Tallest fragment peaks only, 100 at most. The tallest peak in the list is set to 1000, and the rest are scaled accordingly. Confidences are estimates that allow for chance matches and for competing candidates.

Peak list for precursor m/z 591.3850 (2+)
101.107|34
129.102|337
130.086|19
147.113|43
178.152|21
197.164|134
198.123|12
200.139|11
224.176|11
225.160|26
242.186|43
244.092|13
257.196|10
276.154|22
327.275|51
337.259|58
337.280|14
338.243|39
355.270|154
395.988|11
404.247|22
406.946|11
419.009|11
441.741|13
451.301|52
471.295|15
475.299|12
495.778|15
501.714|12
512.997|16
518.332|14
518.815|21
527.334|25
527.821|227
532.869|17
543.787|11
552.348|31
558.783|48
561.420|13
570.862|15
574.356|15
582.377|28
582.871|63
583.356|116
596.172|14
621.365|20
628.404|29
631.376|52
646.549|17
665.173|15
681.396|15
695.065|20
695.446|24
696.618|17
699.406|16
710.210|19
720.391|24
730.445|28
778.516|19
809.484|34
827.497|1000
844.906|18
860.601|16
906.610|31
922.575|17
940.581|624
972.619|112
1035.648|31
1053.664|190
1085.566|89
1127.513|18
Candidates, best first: {"KILPVGGIKEK": "firm, 99%"}
Molecular formula: C55H100N14O14
Calculated mass: 1180.7543 Da
Precursor error: +0.9 ppm
Explained intensity: 70%
Bond coverage: 9 of 10
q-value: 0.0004
Order not shown by the fragments: G7-I8
Peak annotations: 827.497 -> y8, 940.581 -> y9, 129.102 -> y1-H2O, 1053.664 -> y10, 355.270 -> b3, 582.871 -> parent-NH3++, 337.259 -> b3-H2O, 631.376 -> y6, 327.275 -> a3, 147.113 -> y1, 242.186 -> b2, 338.243 -> b3-NH3, 809.484 -> y8-H2O, 101.107 -> a1, 1035.648 -> b10, 552.348 -> internal PVGGIK, 906.610 -> b9, 730.445 -> y7, 582.377 -> parent-H2O++, 225.160 -> b2-NH3, 527.334 -> y10++, 276.154 -> y2, 404.247 -> y3, 778.516 -> b8, 130.086 -> y1-NH3, 922.575 -> y9-H2O, 574.356 -> y5, 518.332 -> b10++, 224.176 -> b2-H2O

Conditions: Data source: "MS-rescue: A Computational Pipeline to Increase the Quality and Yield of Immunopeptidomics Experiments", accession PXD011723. Origin (species): Homo sapiens. Protease treatment was omitted before the peptides were measured. Spectrometer: Orbitrap Fusion Lumos.